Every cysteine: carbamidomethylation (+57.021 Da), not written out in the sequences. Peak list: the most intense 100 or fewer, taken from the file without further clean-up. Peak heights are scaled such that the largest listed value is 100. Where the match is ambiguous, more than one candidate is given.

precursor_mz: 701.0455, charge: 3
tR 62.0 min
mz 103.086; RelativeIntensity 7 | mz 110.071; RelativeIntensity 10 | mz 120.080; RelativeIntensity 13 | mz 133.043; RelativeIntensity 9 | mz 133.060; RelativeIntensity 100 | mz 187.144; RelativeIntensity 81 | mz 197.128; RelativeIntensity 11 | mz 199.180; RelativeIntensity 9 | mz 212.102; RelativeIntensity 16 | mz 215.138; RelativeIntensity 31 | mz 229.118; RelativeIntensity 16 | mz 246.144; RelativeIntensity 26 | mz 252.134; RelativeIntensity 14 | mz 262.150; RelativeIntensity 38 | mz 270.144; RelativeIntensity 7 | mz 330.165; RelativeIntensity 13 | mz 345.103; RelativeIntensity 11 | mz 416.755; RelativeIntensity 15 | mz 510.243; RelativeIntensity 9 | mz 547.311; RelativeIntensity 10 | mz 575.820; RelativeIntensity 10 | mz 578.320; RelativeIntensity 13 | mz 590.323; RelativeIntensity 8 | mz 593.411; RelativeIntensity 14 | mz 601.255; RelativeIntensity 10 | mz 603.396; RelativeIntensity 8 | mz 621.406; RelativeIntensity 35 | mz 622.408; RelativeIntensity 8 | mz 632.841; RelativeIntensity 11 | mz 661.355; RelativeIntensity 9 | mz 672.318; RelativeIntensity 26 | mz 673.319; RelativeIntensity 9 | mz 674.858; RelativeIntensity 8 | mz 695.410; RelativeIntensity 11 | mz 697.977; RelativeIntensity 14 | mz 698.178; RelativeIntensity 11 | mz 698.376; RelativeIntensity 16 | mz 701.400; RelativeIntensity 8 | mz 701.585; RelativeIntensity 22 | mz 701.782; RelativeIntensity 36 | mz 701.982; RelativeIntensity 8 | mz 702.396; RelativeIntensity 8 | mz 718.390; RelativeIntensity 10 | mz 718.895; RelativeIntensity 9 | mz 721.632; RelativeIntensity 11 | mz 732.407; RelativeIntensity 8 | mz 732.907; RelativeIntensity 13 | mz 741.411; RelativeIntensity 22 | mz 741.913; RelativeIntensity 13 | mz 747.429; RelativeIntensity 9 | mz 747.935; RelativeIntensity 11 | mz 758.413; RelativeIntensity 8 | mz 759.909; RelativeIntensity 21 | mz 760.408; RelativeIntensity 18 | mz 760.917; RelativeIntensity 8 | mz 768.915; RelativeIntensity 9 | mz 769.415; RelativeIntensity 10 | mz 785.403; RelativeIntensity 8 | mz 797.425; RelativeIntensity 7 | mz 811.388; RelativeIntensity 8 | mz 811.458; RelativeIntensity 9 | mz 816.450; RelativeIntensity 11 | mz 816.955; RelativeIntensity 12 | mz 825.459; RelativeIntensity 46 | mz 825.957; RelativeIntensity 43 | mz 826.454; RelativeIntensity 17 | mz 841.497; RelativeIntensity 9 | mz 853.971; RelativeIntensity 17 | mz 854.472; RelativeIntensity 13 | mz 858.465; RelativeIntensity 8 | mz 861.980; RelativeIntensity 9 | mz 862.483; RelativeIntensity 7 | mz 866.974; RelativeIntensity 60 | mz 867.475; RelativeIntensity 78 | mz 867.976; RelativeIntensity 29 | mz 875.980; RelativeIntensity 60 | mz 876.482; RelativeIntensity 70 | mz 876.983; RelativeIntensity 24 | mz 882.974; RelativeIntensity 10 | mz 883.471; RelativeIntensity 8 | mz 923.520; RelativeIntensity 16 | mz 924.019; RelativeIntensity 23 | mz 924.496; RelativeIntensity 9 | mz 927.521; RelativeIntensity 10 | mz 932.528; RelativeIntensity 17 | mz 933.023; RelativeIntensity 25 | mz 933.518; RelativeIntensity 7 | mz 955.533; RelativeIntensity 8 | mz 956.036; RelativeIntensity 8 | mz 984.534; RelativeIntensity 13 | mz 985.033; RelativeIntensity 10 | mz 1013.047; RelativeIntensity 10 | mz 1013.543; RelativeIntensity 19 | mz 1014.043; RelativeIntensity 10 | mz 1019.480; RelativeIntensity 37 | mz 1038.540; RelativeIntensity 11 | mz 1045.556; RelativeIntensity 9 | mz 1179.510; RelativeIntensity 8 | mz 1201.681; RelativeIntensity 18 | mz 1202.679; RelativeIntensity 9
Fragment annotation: b2 = 229.118 | y2 = 262.150 | y11-18^2+ = 578.320 | y5 = 590.323 | y6 = 661.355 | y7 = 758.413 | y10 = 1045.556
Peptide candidates: {"LDNDIMLIKLSSPATLNSR": "low"}
Observed mass: 2100.115 Da

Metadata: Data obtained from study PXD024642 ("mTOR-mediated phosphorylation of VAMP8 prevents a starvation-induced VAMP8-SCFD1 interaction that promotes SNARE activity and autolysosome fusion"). The sample was sourced from Homo sapiens. Digestion was done with trypsin. Acquisition: HCD on LTQ Orbitrap.